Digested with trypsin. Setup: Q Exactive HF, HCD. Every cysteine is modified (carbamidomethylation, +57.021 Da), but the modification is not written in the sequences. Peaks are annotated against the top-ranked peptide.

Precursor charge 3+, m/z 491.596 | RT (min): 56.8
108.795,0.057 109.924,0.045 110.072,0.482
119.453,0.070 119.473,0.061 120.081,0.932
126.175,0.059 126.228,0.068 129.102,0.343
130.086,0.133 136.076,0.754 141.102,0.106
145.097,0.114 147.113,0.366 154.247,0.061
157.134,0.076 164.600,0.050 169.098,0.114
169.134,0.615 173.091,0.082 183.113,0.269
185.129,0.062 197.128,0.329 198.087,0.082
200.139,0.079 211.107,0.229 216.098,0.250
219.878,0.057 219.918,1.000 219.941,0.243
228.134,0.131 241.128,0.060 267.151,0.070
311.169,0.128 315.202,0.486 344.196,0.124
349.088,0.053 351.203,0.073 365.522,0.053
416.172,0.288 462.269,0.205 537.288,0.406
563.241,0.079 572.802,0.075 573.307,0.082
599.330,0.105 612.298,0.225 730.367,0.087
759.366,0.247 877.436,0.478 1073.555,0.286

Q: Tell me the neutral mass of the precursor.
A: From (m/z − 1.00728) × 3 we get 1471.766 Da.

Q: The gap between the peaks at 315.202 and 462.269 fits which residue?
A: Observed 147.067, residue mass 147.068, matched to phenylalanine (F).

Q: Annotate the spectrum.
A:
110.072: H immonium
120.081: F immonium
129.102: y1-H2O
130.086: y1-NH3
141.102: internal AP-CO
145.097: internal TA-CO
147.113: y1
169.098: internal AP
169.134: internal PV-CO
173.091: internal TA
197.128: internal PV
198.087: internal NT-H2O
200.139: a2
211.107: b2-NH3
216.098: internal NT
228.134: b2
311.169: b3-H2O
315.202: y3
344.196: internal PVF
416.172: internal FMH
462.269: y4
537.288: y9^2
563.241: internal FMHF
572.802: y10^2
573.307: y10^2+i
599.330: y5
612.298: internal PVFMH
730.367: y6
759.366: internal PVFMHF
877.436: y7
1073.555: y9

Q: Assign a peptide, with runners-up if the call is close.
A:
- LNTAPVFMHFPAK [very high]

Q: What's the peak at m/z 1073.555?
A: The m/z 1073.555 peak is y9, meaning the last 9 residues (PVFMHFPAK), charge 1+.